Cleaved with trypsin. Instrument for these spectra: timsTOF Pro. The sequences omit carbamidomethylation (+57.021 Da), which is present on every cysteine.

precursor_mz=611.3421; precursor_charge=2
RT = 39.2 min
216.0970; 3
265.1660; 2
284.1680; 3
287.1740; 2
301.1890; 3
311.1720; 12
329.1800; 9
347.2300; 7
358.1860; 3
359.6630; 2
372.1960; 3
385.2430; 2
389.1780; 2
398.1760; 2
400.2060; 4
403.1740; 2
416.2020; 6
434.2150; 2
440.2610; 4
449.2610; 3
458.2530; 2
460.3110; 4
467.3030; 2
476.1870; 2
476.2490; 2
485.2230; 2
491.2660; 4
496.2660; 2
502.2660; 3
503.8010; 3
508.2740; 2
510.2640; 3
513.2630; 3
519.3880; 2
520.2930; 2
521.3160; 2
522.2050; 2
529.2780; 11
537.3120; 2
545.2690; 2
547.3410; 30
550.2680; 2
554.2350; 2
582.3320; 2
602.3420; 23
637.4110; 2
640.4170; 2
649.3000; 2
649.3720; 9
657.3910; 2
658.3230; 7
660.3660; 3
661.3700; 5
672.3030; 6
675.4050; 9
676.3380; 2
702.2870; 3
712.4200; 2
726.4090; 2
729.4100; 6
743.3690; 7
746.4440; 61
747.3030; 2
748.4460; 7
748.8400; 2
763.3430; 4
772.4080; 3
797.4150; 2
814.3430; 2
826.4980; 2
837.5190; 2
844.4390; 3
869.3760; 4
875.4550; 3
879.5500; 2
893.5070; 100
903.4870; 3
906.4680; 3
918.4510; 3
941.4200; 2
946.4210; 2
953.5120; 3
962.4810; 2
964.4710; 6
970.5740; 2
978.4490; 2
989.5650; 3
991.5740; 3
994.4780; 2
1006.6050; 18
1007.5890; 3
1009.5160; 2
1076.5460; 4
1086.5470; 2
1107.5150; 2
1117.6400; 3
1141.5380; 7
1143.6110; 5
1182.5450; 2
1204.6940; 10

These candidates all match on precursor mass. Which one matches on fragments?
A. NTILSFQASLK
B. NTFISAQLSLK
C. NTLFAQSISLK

C fits best. Matched b and y ion counts: 8 for A, 9 for B and 13 for C.

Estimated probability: 99%
Annotated peaks: 347.23 (y3+), 460.31 (y4+), 547.34 (y5+), 675.41 (y6+), 746.44 (y7+), 893.51 (y8+), 1006.61 (y9+), 503.80 (y9++), 216.10 (b2+), 329.18 (b3+), 476.25 (b4+), 875.46 (b8+), 962.48 (b9+), 265.17 (y5-H2O++), 657.39 (y6-H2O+), 729.41 (y7-NH3+), 989.57 (y9-NH3+), 311.17 (b3-H2O+), 529.28 (b5-H2O+), 658.32 (b6-NH3+), 301.19 (a3+), 602.34 (parent-H2O++)